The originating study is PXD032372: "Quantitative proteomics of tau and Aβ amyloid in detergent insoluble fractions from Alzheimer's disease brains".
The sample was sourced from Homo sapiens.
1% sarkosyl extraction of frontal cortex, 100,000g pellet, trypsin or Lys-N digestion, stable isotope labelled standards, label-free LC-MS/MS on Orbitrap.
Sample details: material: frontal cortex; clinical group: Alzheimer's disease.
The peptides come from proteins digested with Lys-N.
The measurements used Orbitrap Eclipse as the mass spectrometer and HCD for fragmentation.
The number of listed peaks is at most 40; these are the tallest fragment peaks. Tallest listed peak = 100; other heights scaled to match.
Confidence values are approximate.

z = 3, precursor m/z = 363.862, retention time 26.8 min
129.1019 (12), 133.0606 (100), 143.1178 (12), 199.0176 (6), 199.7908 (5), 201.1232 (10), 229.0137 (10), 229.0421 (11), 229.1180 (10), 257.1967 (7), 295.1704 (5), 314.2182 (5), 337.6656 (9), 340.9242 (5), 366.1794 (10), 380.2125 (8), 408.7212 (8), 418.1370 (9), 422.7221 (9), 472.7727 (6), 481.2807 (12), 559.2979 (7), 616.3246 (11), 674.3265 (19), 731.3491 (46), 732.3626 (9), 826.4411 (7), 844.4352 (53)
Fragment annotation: 133.0606 (y1 +N), 257.1967 (b2 +KK), 129.1019 (b2 2+), 559.2979 (b5 +C(cam)AA), 674.3265 (b6 +D), 337.6656 (b6 2+), 844.4352 (b8 +LG), 422.7221 (b8 2+), 229.1180 (y2-NH3), 418.1370 (C(cam)AAD internal)
Proposed sequence: KKC(cam)AADLGLN
Assignment confidence: 0.98
Modified residues: carbamidomethylation on C3
Chemical formula: C45H80N14O15S
Theoretical neutral mass: 1088.5648 Da
Cleavages seen: 5 of 9
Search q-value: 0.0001
From protein: Adenosine 5'-monophosphoramidase HINT1 (HINT1, P49773)
Precursor neutral mass: 1088.564 Da